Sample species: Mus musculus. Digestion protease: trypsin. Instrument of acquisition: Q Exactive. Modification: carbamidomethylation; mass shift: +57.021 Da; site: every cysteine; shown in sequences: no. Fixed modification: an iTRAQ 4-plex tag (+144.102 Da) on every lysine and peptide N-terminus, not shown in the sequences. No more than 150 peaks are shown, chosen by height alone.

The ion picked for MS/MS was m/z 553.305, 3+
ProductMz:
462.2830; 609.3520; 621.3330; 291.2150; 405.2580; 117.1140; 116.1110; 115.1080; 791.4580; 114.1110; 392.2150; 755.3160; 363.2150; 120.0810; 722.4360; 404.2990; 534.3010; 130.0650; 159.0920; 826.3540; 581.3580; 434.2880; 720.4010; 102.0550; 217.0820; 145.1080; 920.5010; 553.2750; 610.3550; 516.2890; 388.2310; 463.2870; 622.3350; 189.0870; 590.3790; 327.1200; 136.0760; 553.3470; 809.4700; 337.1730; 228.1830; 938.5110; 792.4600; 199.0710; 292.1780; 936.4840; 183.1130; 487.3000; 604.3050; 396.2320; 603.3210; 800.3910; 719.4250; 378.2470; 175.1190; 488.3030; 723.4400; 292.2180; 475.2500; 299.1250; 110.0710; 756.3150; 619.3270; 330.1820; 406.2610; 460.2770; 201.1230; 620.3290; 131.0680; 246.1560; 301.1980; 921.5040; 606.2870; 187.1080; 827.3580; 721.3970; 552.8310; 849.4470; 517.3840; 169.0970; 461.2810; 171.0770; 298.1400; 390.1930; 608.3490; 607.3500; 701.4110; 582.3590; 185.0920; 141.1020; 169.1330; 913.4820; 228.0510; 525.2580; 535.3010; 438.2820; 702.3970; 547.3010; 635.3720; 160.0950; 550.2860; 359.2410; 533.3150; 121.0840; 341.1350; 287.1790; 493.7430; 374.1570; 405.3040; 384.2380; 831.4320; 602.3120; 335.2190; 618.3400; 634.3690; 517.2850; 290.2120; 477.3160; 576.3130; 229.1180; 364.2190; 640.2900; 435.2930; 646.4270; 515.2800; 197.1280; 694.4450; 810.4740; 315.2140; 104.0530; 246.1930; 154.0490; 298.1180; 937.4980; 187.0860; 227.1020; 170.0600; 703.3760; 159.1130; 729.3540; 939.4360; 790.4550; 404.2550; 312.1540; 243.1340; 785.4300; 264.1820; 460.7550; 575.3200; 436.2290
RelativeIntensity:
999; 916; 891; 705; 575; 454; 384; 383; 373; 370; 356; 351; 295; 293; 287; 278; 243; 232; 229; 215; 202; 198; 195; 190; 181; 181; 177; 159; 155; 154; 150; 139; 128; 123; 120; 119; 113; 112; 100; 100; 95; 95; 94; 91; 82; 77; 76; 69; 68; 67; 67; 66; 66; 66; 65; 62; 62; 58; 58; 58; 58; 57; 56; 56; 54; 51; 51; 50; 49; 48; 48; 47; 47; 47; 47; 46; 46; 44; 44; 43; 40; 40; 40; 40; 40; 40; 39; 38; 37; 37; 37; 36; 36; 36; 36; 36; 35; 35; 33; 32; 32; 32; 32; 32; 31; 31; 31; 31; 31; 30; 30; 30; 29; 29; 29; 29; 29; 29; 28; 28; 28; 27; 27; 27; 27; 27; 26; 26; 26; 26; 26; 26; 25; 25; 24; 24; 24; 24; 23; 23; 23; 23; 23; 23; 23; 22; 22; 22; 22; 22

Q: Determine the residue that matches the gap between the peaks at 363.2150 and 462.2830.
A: The separation is 99.0680, consistent with valine (V) at residue mass 99.0684.

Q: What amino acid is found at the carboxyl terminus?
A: Lysine (K).

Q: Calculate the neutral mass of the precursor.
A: 1656.893 Da, i.e. (m/z − 1.00728) × 3.

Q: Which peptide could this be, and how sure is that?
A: FAVFLSEVSENK
Assignment confidence: 99%

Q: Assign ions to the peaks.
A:
102.0550  imm(E)
114.1110  reporter
115.1080  reporter
116.1110  reporter
117.1140  reporter
120.0810  imm(F)
121.0840  imm(F) M+1
145.1080  intact tag
159.1130  int. VS-CO
169.0970  int. VS-H2O
183.1130  int. LS-H2O
187.1080  int. VS
189.0870  int. SE-CO
199.0710  int. SE-H2O
201.1230  int. LS
217.0820  int. SE
229.1180  int. EV
264.1820  a1
291.2150  y1
292.1780  b1
292.2180  y1 M+1
335.2190  a2
363.2150  b2
364.2190  b2 M+1
388.2310  y2-NH3
405.2580  y2
406.2610  y2 M+1
434.2880  a3
435.2930  a3 M+1
462.2830  b3
463.2870  b3 M+1
516.2890  y3-H2O
534.3010  y3
535.3010  y3 M+1
547.3010  prec-H2O+++
581.3580  a4
582.3590  a4 M+1
603.3210  y4-H2O
604.3050  y4-NH3
609.3520  b4
610.3550  b4 M+1
621.3330  y4
622.3350  y4 M+1
694.4450  a5
702.3970  y5-H2O
703.3760  y5-NH3
720.4010  y5
722.4360  b5
723.4400  b5 M+1
791.4580  b6-H2O
792.4600  b6-H2O M+1
809.4700  b6
810.4740  b6 M+1
831.4320  y6-H2O
849.4470  y6
920.5010  b7-H2O
921.5040  b7-H2O M+1
936.4840  y7
938.5110  b7